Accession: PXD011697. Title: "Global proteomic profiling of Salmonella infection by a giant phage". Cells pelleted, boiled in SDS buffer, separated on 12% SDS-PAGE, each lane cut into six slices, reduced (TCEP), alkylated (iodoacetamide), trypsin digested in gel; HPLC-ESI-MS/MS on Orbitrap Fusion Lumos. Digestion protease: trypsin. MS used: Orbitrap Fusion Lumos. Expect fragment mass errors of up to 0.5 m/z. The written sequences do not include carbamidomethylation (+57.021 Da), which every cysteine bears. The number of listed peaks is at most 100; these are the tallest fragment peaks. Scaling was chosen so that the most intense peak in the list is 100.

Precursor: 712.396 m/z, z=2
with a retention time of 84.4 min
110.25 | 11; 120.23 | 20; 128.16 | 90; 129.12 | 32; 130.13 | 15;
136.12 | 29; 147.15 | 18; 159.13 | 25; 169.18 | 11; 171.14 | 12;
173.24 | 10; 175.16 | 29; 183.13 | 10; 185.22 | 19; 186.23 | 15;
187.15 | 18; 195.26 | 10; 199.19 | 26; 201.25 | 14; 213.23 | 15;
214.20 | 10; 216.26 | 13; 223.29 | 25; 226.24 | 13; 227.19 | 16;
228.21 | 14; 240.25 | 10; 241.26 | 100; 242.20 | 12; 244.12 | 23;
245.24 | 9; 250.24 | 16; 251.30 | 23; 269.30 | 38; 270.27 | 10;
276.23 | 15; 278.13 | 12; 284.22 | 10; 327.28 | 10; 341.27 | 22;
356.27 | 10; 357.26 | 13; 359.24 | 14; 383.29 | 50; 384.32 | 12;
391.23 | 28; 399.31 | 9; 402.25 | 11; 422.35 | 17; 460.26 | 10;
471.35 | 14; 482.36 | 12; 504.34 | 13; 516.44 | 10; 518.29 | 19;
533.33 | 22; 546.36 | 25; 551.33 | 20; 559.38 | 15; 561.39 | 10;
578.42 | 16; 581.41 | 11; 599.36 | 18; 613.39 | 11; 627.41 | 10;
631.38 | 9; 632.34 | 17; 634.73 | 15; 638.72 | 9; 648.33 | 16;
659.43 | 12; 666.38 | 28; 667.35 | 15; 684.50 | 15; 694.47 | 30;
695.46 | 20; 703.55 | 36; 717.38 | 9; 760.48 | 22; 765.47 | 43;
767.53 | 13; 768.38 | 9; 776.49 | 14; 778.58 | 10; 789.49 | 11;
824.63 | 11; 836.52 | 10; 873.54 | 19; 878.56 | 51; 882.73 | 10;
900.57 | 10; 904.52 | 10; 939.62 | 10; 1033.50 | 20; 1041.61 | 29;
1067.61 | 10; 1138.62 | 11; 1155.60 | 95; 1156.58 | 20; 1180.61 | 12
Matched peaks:
m/z 147.15: y1 +K
m/z 422.35: y3 +FK
m/z 551.33: y4 +E
m/z 666.38: y5 +D
m/z 765.47: y6 +V
m/z 878.56: y7 +L
m/z 1041.61: y8 +Y
m/z 1155.60: y9 +N
m/z 578.42: y9 2+
m/z 269.30: b2 +[Acetyl]-LI
m/z 383.29: b3 +N
m/z 546.36: b4 +Y
m/z 659.43: b5 +L
m/z 873.54: b7 +VD
m/z 533.33: y4-H2O
m/z 1138.62: y9-NH3
m/z 251.30: b2-H2O
m/z 128.16: a1
m/z 241.26: a2
m/z 703.55: p-H2O 2+
m/z 120.23: F immonium
m/z 136.12: Y immonium
m/z 384.32: b3 13C
m/z 667.35: y5 13C
m/z 1156.58: y9 13C
Top candidate: [Acetyl]-LINYLVDEFKK (prob. 90%)
Modifications: acetylation on the N-terminus
Calculated monoisotopic mass: 1422.7759 Da
Intensity explained: 44%
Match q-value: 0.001
Stretches of unproven order: L1-I2, F9-K10